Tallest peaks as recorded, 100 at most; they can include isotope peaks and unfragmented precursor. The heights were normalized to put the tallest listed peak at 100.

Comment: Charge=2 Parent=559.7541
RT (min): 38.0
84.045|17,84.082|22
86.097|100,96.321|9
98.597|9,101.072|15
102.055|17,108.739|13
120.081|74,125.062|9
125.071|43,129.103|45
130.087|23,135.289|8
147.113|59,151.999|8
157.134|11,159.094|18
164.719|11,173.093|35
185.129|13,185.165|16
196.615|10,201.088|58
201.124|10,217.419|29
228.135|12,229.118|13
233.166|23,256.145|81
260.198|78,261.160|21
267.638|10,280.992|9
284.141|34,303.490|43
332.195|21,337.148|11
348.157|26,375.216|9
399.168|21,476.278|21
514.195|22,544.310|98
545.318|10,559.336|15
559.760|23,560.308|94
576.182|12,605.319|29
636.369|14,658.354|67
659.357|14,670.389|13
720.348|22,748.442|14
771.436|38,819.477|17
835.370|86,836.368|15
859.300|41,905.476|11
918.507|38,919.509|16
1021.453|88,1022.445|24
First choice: PWDDETDLK
ID confidence: 0.99
Formula: C49H71N11O19
Calculated mass: 1117.4928 Da
Intensity explained: 45%
Bonds covered: 7 of 8
Protein's organism: Drosophila melanogaster
Peaks accounted for: 147.113 is y1; 260.198 is y2; 476.278 is y4; 605.319 is y5; 720.348 is y6; 835.370 is y7; 1021.453 is y8; 284.141 is b2; 399.168 is b3; 514.195 is b4; 859.300 is b7; 129.103 is y1-H2O; 130.087 is y1-NH3; 256.145 is a2; 201.124 is DL-CO internal; 229.118 is DL internal; 84.045 is immonium E-H2O; 84.082 is immonium K-NH3; 86.097 is immonium L/I; 102.055 is immonium E; 159.094 is immonium W; 836.368 is y7 M+1

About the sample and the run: The sample was obtained from Drosophila melanogaster. Recorded for this sample: material: cultured cells; medium: Schneider's Drosophila medium; time: 48 h. Proteins were cut into peptides with trypsin. Mass spectrometer: Q Exactive HF. Fragmentation method: HCD.